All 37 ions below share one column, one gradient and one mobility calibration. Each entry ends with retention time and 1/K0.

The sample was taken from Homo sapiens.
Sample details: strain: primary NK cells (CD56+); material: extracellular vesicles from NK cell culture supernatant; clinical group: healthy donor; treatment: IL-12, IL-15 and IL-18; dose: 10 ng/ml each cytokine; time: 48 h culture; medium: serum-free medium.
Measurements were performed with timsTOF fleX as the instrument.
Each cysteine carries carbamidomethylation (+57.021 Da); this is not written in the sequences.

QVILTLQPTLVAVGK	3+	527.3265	41.9	0.866
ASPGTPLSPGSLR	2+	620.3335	19.4	0.917
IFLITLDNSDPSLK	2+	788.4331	43.4	1.060
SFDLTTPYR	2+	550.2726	25.3	0.861
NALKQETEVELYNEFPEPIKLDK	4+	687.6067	35.9	0.930
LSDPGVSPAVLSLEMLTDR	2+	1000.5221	53.1	1.204
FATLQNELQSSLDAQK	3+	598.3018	32.0	0.869
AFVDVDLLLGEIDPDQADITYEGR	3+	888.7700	59.2	0.996
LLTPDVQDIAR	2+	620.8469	28.8	0.947
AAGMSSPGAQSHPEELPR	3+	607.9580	12.4	0.894
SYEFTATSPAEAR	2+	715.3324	18.9	0.985
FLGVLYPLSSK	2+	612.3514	39.5	0.926
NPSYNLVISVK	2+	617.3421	27.4	0.949
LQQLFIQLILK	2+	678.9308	53.2	0.995
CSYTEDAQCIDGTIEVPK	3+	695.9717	28.5	0.954
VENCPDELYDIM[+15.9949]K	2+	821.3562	23.5	1.033
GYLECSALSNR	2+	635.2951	18.6	0.932
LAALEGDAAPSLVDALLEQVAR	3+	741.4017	60.6	1.031
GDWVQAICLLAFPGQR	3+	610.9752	56.4	0.901
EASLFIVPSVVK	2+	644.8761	41.1	0.960
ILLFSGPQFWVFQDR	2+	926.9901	57.7	1.146
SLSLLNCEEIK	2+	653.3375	28.3	0.981
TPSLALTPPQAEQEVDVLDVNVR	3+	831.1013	46.2	1.083
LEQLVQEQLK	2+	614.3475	21.0	0.893
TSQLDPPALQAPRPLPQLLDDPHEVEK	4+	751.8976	36.1	1.031
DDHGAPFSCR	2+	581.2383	9.9	0.882
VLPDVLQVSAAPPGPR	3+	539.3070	34.1	0.895
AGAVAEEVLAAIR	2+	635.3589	38.1	0.995
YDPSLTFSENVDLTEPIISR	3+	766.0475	46.5	0.988
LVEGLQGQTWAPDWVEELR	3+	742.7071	50.0	0.962
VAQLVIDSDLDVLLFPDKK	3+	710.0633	52.4	0.984
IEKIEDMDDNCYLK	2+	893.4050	22.6	1.102
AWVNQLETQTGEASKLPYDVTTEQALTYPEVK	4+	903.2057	43.4	1.090
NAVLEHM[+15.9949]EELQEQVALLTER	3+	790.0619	36.8	1.043
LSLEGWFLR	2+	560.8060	46.7	0.888
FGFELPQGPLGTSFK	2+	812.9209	46.9	1.051
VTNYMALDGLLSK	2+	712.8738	38.5	0.995